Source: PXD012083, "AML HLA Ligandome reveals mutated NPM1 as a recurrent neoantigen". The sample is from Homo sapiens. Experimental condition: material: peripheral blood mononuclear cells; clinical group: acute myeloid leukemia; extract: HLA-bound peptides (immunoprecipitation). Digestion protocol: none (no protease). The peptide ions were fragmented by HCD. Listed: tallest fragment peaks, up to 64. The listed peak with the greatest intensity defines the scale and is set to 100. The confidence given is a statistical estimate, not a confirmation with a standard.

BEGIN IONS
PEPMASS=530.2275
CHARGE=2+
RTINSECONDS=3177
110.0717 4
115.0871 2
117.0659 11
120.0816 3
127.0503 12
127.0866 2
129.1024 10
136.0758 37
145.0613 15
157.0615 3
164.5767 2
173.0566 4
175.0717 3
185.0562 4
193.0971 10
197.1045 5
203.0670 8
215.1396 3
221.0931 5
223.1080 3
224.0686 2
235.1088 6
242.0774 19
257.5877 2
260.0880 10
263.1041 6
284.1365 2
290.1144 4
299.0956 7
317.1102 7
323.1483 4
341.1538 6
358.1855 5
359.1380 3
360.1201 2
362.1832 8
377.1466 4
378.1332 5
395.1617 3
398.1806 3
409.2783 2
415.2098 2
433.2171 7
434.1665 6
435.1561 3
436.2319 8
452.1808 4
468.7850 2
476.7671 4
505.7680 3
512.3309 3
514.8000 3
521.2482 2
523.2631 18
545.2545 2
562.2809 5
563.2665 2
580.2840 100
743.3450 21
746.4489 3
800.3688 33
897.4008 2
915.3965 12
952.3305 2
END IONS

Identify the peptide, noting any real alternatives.
GSDGYGSGRGF
Probability: 0.99

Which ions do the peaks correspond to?
117.0659 = a(2); 120.0816 = immonium F; 127.0503 = b(2)-H2O; 136.0758 = immonium Y; 145.0613 = b(2); 173.0566 = DG internal; 175.0717 = SD-CO internal; 185.0562 = SD-H2O internal; 193.0971 = GY-CO internal; 203.0670 = SD internal; 221.0931 = GY internal; 223.1080 = y(2); 242.0774 = b(3)-H2O; 260.0880 = b(3); 299.0956 = b(4)-H2O; 317.1102 = b(4); 358.1855 = GSGR internal; 362.1832 = y(3)-NH3; 436.2319 = y(4); 523.2631 = y(5); 580.2840 = y(6); 743.3450 = y(7); 800.3688 = y(8); 915.3965 = y(9)

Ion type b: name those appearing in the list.
b2, b3 and b4.

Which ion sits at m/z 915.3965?
mz=915.3965; ion=y(9); description=the last 9 residues (DGYGSGRGF), charge 1+